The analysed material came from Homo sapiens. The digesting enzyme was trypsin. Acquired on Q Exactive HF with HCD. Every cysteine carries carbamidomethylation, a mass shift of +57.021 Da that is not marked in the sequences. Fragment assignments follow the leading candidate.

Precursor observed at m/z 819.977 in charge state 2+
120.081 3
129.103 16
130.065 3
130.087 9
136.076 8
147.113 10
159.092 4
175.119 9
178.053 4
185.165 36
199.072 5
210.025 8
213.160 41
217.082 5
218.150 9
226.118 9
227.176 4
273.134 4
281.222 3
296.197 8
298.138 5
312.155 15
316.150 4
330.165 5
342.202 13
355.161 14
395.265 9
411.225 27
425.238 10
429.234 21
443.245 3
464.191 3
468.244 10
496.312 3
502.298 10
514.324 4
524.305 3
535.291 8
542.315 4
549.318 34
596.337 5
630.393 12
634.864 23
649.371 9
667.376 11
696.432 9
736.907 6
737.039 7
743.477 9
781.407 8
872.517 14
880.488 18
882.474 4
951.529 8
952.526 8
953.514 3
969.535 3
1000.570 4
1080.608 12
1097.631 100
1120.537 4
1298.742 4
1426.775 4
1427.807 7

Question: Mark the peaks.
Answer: y1 (147.11); y2 (218.15); y5 (502.30); y6 (630.39); y7 (743.48); y8 (872.52); y9 (1000.57); y10 (1097.63); y10++ (549.32); y12++ (649.37); b2 (213.16); b3 (342.20); b4 (429.23); b5 (542.32); y1-H2O (129.10); y1-NH3 (130.09); y10-NH3 (1080.61); b4-H2O (411.23); b5-H2O (524.31); b11-NH3++ (596.34); a2 (185.17); a5 (514.32); int(ES-H2O) (199.07); int(ES) (217.08); int(PQ) (226.12); int(VES-H2O) (298.14); int(ESL-H2O) (312.16); int(VES) (316.15); int(ESL) (330.17); int(PQE) (355.16); int(LPQE) (468.24); int(PQEIKA) (667.38)

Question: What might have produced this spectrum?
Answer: LVESLPQEIKANVAK
Reliability: 99%

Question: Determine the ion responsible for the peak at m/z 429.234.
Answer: m/z 429.234, ion b4, the first 4 residues (LVES), charge 1+.

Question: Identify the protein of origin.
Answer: Large ribosomal subunit protein bL12m (MRPL12, P52815), residues 164 to 178.